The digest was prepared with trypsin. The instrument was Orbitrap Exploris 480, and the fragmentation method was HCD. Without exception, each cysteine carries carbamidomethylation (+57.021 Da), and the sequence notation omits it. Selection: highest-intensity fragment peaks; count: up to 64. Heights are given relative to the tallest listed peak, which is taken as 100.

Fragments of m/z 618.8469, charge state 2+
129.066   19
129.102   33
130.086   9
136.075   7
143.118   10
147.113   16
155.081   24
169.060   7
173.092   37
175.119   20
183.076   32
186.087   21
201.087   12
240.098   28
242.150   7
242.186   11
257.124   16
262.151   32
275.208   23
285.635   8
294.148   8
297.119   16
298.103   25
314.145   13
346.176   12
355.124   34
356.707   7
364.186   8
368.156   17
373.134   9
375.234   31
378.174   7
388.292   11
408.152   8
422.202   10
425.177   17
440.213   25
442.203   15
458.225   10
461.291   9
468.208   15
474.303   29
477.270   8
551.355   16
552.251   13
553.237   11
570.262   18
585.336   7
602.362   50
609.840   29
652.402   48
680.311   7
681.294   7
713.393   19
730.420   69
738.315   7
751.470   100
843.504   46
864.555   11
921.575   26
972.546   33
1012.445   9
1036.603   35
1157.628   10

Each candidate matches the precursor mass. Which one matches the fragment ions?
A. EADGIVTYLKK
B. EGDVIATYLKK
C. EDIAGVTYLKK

A, namely EADGIVTYLKK.

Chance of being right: 0.99
Peaks accounted for:
147.11,y(1)
275.21,y(2)
388.29,y(3)
551.36,y(4)
652.40,y(5)
751.47,y(6)
864.56,y(7)
921.58,y(8)
461.29,y(8)++
1036.60,y(9)
201.09,b(2)
373.13,b(4)
129.10,y(1)-H2O
130.09,y(1)-NH3
183.08,b(2)-H2O
298.10,b(3)-H2O
355.12,b(4)-H2O
468.21,b(5)-H2O
173.09,a(2)
609.84,prec-H2O++
346.18,int VTY-H2O
364.19,int VTY
477.27,int IVTY
136.08,Y immonium